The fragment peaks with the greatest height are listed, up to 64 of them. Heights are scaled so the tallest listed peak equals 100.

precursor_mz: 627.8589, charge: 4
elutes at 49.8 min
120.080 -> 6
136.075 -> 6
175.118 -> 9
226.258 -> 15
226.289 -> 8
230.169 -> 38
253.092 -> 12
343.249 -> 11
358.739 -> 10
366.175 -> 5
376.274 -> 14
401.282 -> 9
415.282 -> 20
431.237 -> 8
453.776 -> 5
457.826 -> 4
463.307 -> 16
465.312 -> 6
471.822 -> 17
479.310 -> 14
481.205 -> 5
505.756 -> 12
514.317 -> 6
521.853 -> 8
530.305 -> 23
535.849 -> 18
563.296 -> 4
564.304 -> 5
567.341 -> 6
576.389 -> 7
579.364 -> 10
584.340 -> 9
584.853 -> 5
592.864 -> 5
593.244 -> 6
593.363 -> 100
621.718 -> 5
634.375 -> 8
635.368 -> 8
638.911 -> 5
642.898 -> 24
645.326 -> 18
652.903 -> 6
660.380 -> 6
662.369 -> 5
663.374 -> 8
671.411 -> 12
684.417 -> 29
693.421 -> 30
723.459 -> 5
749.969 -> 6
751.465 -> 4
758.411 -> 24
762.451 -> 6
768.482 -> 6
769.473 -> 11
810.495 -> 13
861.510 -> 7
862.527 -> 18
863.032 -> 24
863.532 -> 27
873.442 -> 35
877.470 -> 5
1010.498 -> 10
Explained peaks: y1 175.118 | y4 431.237 | y5 530.305 | y6 645.326 | y7 758.411 | y8 873.442 | y9 1010.498 | y9^2 505.756 | b2^2 358.739 | b3^2 415.282 | b4^2 471.822 | b5^2 535.849 | b6^2 593.363 | b7^2 642.898 | b8^2 693.421 | b9^2 749.969 | b11^3 584.340 | b13^3 660.380 | b4-17^2 463.307 | b6-17^2 584.853 | b7-17^2 634.375 | b8-18^2 684.417 | HD internal 253.092 | LHD internal 366.175 | HDLD internal 481.205 | whole tag 230.169
Interpretation: (tmt)-K(tmt)EIIQDVTLHDLDVANAR (prob. 0.99)
Modifications: a TMT 6/10/11-plex tag on the N-terminus and a TMT 6/10/11-plex tag on K1
Precursor error: -1.9 ppm
Share of listed intensity explained: 60%
Backbone bonds with an ion: 14 of 17
Residues whose order the peaks leave open: K1-E2, A15-A17

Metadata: The sample was sourced from Homo sapiens. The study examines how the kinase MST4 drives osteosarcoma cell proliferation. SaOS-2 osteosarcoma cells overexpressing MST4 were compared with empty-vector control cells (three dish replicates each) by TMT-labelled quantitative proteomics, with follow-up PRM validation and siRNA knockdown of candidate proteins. Recorded for this sample: strain: SaOS-2; material: osteosarcoma cells; tmt mix: MST4 overexpression and empty vector control, three replicates each. Proteolysis was carried out with trypsin. Setup: Orbitrap Fusion, HCD.